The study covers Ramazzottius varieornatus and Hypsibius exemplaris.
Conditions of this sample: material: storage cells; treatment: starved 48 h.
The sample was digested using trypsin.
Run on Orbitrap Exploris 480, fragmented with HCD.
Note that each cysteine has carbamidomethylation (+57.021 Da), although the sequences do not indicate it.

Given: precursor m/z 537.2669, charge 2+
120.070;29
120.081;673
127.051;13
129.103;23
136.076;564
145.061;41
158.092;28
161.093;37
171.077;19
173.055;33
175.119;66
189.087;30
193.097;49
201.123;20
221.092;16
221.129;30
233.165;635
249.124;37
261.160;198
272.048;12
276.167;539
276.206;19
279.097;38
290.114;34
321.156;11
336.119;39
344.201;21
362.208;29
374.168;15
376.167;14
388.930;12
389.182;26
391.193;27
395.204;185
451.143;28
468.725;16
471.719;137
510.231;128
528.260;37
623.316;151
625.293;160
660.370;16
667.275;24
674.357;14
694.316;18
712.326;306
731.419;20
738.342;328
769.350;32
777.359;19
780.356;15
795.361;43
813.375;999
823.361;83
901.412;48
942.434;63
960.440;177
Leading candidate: LFTSSFDTR 0.99
PTMs: none
Precursor error: +0.3 ppm
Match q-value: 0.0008
Protein match: Uncharacterized protein (RvY_17077-1, A0A1D1W0W6)
Species: Ramazzottius varieornatus
Observed mass: 1072.519 Da
Assignments: Imm-F 120.08 | y1-NH3 158.09 | internal TS-CO 161.09 | internal TS-H2O 171.08 | y1 175.12 | internal TS 189.09 | internal FT-CO 221.13 | a2 233.17 | internal FT 249.12 | b2 261.16 | y2 276.17 | b3-H2O 344.20 | b3 362.21 | y3-NH3 374.17 | y3 391.19 | y8-H2O++ 471.72 | prec-H2O++ 528.26 | y5 625.29 | y6-H2O 694.32 | y6 712.33 | b7-H2O 780.36 | y7-H2O 795.36 | y7 813.38 | y8-H2O 942.43 | y8 960.44